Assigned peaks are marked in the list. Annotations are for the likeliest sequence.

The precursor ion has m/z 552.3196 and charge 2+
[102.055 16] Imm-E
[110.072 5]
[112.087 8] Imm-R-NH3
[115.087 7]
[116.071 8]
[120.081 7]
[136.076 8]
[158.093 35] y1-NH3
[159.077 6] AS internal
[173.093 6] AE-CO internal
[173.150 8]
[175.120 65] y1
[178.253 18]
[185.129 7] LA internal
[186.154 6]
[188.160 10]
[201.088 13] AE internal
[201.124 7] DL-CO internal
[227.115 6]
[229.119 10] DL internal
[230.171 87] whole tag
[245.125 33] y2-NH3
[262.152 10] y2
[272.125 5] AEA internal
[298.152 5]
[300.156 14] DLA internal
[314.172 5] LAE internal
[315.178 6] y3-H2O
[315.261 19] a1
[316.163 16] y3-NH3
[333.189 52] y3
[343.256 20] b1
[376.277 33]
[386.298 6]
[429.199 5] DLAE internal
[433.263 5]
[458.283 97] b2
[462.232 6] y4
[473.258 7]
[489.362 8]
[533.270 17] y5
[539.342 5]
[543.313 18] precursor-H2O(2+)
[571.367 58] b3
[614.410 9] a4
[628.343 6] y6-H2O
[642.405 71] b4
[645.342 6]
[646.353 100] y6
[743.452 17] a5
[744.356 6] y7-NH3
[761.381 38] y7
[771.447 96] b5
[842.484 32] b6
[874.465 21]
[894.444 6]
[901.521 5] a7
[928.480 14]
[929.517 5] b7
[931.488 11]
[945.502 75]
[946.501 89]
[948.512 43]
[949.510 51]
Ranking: {"[+229.1629]-LDLAEASR": "99%"}
Molecular formula: C44[13C]4H83N12[15N]O16
Monoisotopic mass: 1102.6185 Da
Error: +5.5 ppm
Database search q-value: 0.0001
Protein: Glutamate 5-kinase (proB, Q24XR7)
Order not shown by the fragments: none

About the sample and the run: The sample originates from Desulfitobacterium hafniense DCB-2. Experimental condition: strain: DCB-2; material: cells; extract: OFF-Gel peptide fraction; fraction: 01. Digestion was done with trypsin. Spectra were acquired by HCD fragmentation; the instrument was Orbitrap Fusion Lumos.